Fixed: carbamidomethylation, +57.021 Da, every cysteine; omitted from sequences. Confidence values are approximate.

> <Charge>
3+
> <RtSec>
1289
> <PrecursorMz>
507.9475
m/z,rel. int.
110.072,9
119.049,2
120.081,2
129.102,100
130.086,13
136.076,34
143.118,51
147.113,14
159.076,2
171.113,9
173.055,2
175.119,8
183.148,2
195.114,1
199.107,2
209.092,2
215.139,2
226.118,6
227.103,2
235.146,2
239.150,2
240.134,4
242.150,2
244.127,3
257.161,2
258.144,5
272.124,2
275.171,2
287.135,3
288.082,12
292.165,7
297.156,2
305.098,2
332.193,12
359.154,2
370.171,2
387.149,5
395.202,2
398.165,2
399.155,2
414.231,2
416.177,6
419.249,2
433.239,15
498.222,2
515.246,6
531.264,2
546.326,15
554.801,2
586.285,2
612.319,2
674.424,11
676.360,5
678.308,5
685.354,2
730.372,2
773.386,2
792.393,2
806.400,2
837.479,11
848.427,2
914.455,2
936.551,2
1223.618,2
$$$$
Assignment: AVKDGDVYKITGQK 99%
Molecular formula: C67H112N18O22
Calculated mass: 1520.8199 Da
Precursor error: +0.5 ppm
Matched intensity: 81%
Cleavages seen: 11 of 13
Neutral mass: 1520.821 Da
Explained peaks: 129.10 is y1-H2O; 143.12 is a2; 136.08 is immonium Y; 546.33 is y5; 433.24 is y4; 147.11 is y1; 130.09 is y1-NH3; 288.08 is int(DGD); 332.19 is y3; 674.42 is y6; 837.48 is y7; 171.11 is b2; 292.17 is int(YK); 416.18 is int(KDGD); 258.14 is y2-NH3; 676.36 is y12 2+; 387.15 is int(DGDV); 287.14 is int(TGQ); 244.13 is int(KD); 257.16 is y2-H2O; 159.08 is int(TG); 586.29 is b6; 215.14 is int(IT); 612.32 is y11 2+; 173.06 is int(DG); 936.55 is y8; 848.43 is b8; 275.17 is y2; 685.35 is b7; 272.12 is int(GDV); 1223.62 is y11; 554.80 is y10 2+; 419.25 is y7 2+; 199.11 is b4-NH3 2+; 414.23 is b4

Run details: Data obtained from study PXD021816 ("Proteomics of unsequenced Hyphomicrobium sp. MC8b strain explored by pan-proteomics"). This sample is of Hyphomicrobium sp. MC8b origin. The sample: strain: MC8b; material: cells; medium: mineral minimal medium; time: exponential phase; genome: PRJEB40967. enzyme=trypsin. The instrument was Q Exactive HF.